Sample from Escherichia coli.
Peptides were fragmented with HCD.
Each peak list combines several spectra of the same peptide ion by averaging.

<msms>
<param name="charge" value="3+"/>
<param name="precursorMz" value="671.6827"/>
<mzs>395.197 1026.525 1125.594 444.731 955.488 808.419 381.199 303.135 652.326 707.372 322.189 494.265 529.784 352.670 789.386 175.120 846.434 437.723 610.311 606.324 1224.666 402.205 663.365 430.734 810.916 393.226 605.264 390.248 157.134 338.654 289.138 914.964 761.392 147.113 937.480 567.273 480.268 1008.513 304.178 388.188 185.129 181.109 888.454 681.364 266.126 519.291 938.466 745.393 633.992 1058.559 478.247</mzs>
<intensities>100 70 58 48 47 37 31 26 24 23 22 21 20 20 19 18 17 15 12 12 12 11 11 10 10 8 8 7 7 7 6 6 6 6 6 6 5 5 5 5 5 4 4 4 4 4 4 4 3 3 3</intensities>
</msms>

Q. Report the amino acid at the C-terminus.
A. Residue: arginine (R).

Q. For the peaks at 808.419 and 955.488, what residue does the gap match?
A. Gap: 147.069 | Match: phenylalanine (F) | Residue mass: 147.068

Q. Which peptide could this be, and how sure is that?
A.
1) LAHAMGAHVVAFTTSESKR 99%

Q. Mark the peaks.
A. y1 at 175.120, y3 at 390.248, y4 at 519.291, y5 at 606.324, y6 at 707.372, y7 at 808.419, y8 at 955.488, y8^2+ at 478.247, y9 at 1026.525, y10 at 1125.594, y11 at 1224.666, y12^2+ at 681.364, y14^2+ at 745.393, y15^2+ at 810.916, y16^2+ at 846.434, y17^2+ at 914.964, y17^3+ at 610.311, y18^3+ at 633.992, b2 at 185.129, b3 at 322.189, b4 at 393.226, b7 at 652.326, b8 at 789.386, b8^2+ at 395.197, b9 at 888.454, b9^2+ at 444.731, b10^2+ at 494.265, b11 at 1058.559, b11^2+ at 529.784, y8-H2O at 937.480, y8-NH3 at 938.466, y9-H2O at 1008.513, b3-H2O at 304.178, a2 at 157.134, a8 at 761.392, int GAH at 266.126